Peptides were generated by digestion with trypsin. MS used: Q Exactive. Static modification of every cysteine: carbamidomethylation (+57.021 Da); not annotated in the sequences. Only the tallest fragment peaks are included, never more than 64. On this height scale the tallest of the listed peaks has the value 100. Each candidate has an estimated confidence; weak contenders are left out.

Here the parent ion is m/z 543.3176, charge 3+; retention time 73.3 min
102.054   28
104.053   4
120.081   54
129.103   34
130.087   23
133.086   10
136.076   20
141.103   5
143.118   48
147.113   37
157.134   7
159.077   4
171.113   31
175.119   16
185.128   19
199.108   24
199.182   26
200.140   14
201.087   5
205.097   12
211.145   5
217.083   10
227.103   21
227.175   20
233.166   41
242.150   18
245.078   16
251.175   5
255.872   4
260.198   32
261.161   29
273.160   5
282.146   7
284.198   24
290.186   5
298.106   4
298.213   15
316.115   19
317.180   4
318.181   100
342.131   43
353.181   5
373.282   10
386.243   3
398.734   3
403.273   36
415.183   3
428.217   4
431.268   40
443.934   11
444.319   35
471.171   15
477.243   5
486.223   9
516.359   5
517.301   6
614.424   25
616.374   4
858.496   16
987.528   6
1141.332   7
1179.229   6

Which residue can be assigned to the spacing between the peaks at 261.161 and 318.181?
The spacing of 57.020 matches glycine (G), whose residue mass is 57.021.

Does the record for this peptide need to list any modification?
No modification to report.

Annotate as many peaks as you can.
y1 (147.113), y2 (260.198), y3 (373.282), y4 (444.319), y6 (614.424), y8 (858.496), b2 (261.161), b3 (318.181), b4 (431.268), y1-H2O (129.103), y1-NH3 (130.087), a2 (233.166), a3 (290.186), a4 (403.273), internal-GI-CO (143.118), internal-AL-CO (157.134), internal-GI (171.113), internal-AL (185.128), internal-PE-CO (199.108), internal-IL-CO (199.182), internal-EA (201.087), internal-FG (205.097), internal-LP (211.145), internal-ED-CO (217.083), internal-PE (227.103), internal-IL (227.175), internal-AVA (242.150), internal-ED (245.078), internal-GIL (284.198), internal-DEA-H2O (298.106), internal-ALI (298.213), internal-DEA (316.115), internal-PED (342.131), internal-DEAV (415.183), internal-PEDE (471.171), immonium E (102.054), immonium F (120.081)

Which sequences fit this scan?
IFGILPEDEAVALIK (confident)